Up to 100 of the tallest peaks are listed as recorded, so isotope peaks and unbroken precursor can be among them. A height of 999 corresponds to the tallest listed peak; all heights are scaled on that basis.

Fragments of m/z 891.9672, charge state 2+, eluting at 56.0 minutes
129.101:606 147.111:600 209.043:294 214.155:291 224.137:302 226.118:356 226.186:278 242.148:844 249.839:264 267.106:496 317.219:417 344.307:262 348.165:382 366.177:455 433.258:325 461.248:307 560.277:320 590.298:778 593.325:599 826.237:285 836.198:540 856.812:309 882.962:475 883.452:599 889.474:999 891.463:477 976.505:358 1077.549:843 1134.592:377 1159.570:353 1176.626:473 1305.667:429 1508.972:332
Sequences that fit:
1) QLVHEVTSPQAFEGLK [0.99]
Modifications: none | Precursor error: -6.4 ppm | Bonds covered: 9 of 15 | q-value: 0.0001 | Protein: 3-isopropylmalate dehydratase large subunit (leuC, A0A0K2GK01) | Measured neutral mass: 1781.920 Da | Residues the ladder does not order: Q1-L2, V3-H4, P9-A11, F12-E13, G14-L15
Fragment annotation: 147.11 y1+, 317.22 y3+, 593.33 y5+, 889.47 y8+, 976.51 y9+, 1077.55 y10+, 1176.63 y11+, 1305.67 y12+, 242.15 b2+, 129.10 y1-H2O+, 224.14 b2-H2O+, 461.25 b4-NH3+, 590.30 b5-NH3+, 214.16 a2+, 882.96 precursor-H2O++, 883.45 precursor-NH3++, 226.12 int. PQ, 267.11 int. HE, 348.17 int. VHE-H2O, 366.18 int. VHE

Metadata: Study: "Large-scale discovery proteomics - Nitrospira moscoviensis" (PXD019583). This sample is of Nitrospira moscoviensis origin. Experimental condition: run type: fraction series; strain: M-1; genome: NZ_CP011801.1; material: cells; medium: NOB mineral salts medium with nitrite; setting: membrane bioreactor, steady state; extract: soluble protein fraction, high pH reversed-phase fractionated; fraction: high pH fraction 4. enzyme=trypsin. The experiment used Q Exactive as its mass spectrometer.